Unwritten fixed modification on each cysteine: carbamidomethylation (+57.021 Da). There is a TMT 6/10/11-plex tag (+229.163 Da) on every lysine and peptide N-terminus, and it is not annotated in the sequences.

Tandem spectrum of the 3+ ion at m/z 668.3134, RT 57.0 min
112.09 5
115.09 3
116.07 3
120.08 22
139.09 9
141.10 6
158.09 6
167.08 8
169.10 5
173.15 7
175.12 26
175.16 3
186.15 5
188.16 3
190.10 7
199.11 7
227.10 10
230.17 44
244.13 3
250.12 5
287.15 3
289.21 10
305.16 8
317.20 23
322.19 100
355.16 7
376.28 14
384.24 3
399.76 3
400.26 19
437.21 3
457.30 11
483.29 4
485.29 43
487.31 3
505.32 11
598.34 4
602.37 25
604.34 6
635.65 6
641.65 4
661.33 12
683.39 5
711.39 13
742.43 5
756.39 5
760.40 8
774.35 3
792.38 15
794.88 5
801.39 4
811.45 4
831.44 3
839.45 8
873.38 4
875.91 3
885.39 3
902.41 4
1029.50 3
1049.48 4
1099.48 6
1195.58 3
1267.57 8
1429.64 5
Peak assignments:
  175.12 y1+
  322.19 y2+
  437.21 y3+
  317.20 b1+
  485.29 b3+
  711.39 b5+
  839.45 b6+
  158.09 y1-NH3+
  305.16 y2-NH3+
  794.88 y13-H3PO4++
  792.38 b12-H3PO4++
  289.21 a1+
  457.30 a3+
  683.39 a5+
  811.45 a6+
  635.65 parent-H3PO4+++
  141.10 int. PA-CO
  169.10 int. PA
  199.11 int. PE-CO
  227.10 int. PE
  355.16 int. PEQ
  112.09 imm. R-NH3
  120.08 imm. F
  230.17 intact tag
Top candidate: SPAPEQFQS[Phospho]REDFR (99%)
Elemental formula: C81[13C]4H129N23[15N]O30P
Theoretical neutral mass: 2001.9149 Da
Precursor mass error: +1.8 ppm
Explained intensity: 62%
Bond coverage: 7 of 13
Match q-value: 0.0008
Source protein: SH3 domain-binding protein 4 (SH3BP4, Q9P0V3)
Taxon: Homo sapiens
Observed mass: 2001.918 Da

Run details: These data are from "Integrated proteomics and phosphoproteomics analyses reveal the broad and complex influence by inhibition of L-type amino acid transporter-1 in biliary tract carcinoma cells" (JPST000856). The sample was prepared from Homo sapiens. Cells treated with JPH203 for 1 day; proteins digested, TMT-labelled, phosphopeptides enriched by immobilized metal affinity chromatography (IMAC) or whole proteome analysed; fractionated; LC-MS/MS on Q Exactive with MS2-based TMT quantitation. Protease used: trypsin. Instrument = Q Exactive.